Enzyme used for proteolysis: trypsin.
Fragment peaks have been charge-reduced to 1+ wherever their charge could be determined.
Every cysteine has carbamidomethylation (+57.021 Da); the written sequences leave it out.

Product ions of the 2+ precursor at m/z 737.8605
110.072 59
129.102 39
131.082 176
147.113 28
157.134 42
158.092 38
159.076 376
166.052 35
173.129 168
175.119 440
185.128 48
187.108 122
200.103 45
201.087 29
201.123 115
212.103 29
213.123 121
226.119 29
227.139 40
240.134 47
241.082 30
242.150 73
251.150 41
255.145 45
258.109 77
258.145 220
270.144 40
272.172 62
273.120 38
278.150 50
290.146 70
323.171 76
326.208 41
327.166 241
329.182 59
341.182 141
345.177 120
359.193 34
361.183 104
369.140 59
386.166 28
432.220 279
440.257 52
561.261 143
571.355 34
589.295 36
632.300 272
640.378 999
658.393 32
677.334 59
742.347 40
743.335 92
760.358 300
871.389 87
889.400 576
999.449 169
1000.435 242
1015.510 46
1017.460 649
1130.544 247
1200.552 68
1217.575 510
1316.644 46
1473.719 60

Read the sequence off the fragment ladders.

Precursor at m/z 737.8605 and 2+, hence neutral mass 1473.706 Da.

y ladder from the C-terminus, baseline water + proton = 19.018:
y1 175.119: +156.101 = R
y2 290.146: +115.027 = D
y3 361.183: +71.037 = A
y4 432.220: +71.037 = A
y5 561.261: +129.041 = E
y6 632.300: +71.039 = A
y7 760.358: +128.058 = Q
y8 889.400: +129.042 = E
y9 1017.460: +128.060 = Q
y10 1130.544: +113.084 = L/I
y11 1217.575: +87.031 = S
y12 1316.644: +99.069 = V
Remainder from the last y ion to MH+: 158.07 = possibly A + S, or G + T (order not shown)

b series, N-terminal residue first, counted from a proton (1.007):
b2 159.076: +158.069 = possibly A + S, or G + T (order not shown)
b3 258.145: +99.069 = V
b4 345.177: +87.032 = S

The steps fix [158.069]VSLQEQAEAADR, where a mass stands for residues that they leave open. Read L as L or I.

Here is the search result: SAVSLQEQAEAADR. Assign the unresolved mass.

- SA: calculated 158.069, observed 158.069
Its calculated mass is 1473.706 Da, and the precursor gives 1473.706.

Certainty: almost certain
What each peak is:
y1: 175.119
y2: 290.146
y3: 361.183
y4: 432.220
y5: 561.261
y6: 632.300
y7: 760.358
y8: 889.400
y9: 1017.460
y10: 1130.544
y11: 1217.575
y12: 1316.644
b2: 159.076
b3: 258.145
b4: 345.177
y1-NH3: 158.092
y2-NH3: 273.120
y7-H2O: 742.347
y7-NH3: 743.335
y8-H2O: 871.389
y9-H2O: 999.449
y9-NH3: 1000.435
y11-NH3: 1200.552
b3-H2O: 240.134
b4-H2O: 327.166
a2: 131.082
int(SL-CO): 173.129
int(VS): 187.108
int(QA): 200.103
int(AE): 201.087
int(SL): 201.123
int(LQ): 242.150
int(QE): 258.109
int(SLQ): 329.182
int(QEQ): 386.166